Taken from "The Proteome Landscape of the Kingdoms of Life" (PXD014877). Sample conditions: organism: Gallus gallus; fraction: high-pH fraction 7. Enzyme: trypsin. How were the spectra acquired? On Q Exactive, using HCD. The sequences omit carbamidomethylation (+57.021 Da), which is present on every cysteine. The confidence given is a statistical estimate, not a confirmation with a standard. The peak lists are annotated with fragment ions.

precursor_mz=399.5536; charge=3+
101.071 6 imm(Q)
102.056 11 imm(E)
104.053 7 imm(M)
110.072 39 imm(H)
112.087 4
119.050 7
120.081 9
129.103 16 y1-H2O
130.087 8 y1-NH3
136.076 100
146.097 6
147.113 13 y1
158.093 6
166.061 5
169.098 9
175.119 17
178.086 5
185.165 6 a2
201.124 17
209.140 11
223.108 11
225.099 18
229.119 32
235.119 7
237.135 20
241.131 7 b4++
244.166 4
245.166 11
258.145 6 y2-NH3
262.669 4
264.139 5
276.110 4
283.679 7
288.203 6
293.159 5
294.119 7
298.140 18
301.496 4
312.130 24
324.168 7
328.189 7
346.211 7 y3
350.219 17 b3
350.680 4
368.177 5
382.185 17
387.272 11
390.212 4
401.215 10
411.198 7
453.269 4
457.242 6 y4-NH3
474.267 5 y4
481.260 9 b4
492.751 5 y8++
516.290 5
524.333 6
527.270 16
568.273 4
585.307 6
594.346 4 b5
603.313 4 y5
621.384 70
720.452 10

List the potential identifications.
LVHMIEQAQK - near certain, 99%

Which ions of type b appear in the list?
b3, b4 and b5.

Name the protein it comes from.
Pre-mRNA-splicing factor SPF27 (BCAS2, A0A8V1A7U7, Gallus gallus), residues 232 to 241.

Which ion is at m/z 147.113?
At m/z 147.113 the ion is y1, which denotes the last residue (K), charge 1+.